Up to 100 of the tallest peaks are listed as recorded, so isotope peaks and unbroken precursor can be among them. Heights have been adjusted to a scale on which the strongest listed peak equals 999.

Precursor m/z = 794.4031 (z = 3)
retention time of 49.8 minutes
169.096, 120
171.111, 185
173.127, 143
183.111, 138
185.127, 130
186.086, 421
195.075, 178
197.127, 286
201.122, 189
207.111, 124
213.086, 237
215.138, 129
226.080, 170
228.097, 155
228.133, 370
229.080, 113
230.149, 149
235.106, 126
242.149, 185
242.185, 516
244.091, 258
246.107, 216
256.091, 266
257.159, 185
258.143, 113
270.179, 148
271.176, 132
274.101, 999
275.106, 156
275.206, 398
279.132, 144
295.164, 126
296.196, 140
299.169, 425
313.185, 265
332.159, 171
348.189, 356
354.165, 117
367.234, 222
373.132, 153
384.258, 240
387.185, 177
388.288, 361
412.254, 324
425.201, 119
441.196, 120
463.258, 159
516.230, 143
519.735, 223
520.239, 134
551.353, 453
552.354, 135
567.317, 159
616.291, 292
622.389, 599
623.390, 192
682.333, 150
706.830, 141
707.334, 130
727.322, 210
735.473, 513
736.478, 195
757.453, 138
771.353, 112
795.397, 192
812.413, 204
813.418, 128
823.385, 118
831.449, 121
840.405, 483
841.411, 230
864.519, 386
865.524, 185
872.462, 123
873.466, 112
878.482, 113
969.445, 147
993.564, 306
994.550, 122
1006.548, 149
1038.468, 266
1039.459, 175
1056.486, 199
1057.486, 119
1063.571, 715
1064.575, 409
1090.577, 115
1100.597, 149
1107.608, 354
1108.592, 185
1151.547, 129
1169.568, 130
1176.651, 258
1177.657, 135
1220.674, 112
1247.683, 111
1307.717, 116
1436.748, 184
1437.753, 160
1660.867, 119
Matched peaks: 246.107 a2, 256.091 b2-H2O, 274.101 b2, 275.106 b2 isotope, 275.206 y2, 348.189 int. LAY, 373.132 int. NEE, 387.185 b3, 388.288 y3, 516.230 b4, 551.353 y4, 552.354 y4 isotope, 622.389 y5, 623.390 y5 isotope, 727.322 b6-CH4SO, 735.473 y6, 736.478 y6 isotope, 840.405 b7-CH4SO, 841.411 b7-CH4SO isotope, 864.519 y7, 865.524 y7 isotope, 969.445 b8-CH4SO, 993.564 y8, 1090.577 y9-NH3, 1107.608 y9, 1220.674 y10
ID: (cam)-TDLEM(ox)QIEQLNEELAYLKK (moderate)
Neutral mass: 2380.187 Da

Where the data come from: Runs compare knockout and wild-type samples across two acquisition batches. The later batch pairs liver and lung samples from individual knockout and wild-type animals; the earlier batch splits samples into H and L groups. Sample conditions: genotype: wild type. The protease used was trypsin. Fragmentation mode: HCD.